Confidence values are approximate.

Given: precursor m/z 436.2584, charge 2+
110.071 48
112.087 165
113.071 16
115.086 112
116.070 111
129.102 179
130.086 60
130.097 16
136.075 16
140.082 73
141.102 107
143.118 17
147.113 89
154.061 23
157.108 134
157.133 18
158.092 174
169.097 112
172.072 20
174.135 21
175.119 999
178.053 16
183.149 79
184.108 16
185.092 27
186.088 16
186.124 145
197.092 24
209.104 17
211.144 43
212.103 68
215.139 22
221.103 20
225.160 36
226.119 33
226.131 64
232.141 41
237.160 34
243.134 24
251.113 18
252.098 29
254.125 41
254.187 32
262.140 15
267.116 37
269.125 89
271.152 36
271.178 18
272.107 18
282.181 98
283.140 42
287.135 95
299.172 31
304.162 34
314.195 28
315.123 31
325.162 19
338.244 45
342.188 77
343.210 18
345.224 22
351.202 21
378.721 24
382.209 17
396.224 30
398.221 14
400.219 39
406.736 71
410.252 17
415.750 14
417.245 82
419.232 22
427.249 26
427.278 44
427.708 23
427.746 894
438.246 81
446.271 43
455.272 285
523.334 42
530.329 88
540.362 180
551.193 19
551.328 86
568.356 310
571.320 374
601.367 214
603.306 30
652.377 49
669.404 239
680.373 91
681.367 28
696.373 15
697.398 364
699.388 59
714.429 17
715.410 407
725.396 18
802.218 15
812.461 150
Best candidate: RNALIER
Confidence in the match: 99%
Mods: none
Chemical formula: C36H66N14O11
Theoretical neutral mass: 870.5035 Da
Intensity explained: 62%
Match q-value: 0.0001
Precursor neutral mass: 870.502 Da
Residues the ladder does not order: none
Fragment assignments:
ion	m/z
immonium R-NH3	112.087
y1-H2O	157.108
y1-NH3	158.092
y1	175.119
int. NA	186.088
int. IE-CO	215.139
int. IE	243.134
b2-NH3	254.125
b2	271.152
y2-NH3	287.135
int. NAL	299.172
y2	304.162
a3	314.195
b3-NH3	325.162
b3	342.188
y3-NH3	400.219
y3	417.245
prec-H2O²⁺	427.249
a4	427.278
prec-NH3²⁺	427.746
b4-NH3	438.246
b4	455.272
y4	530.329
a5	540.362
b5-NH3	551.328
b5	568.356
y5	601.367
a6	669.404
b6-NH3	680.373
b6	697.398
y6	715.410

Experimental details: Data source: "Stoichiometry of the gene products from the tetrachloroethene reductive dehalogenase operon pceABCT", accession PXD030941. The sample is from Dehalobacter restrictus. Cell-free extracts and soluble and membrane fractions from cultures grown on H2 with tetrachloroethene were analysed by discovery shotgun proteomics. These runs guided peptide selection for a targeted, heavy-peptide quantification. The proteins had been digested by trypsin. For these measurements the instrument was Orbitrap Exploris 480 and fragmentation was done by HCD.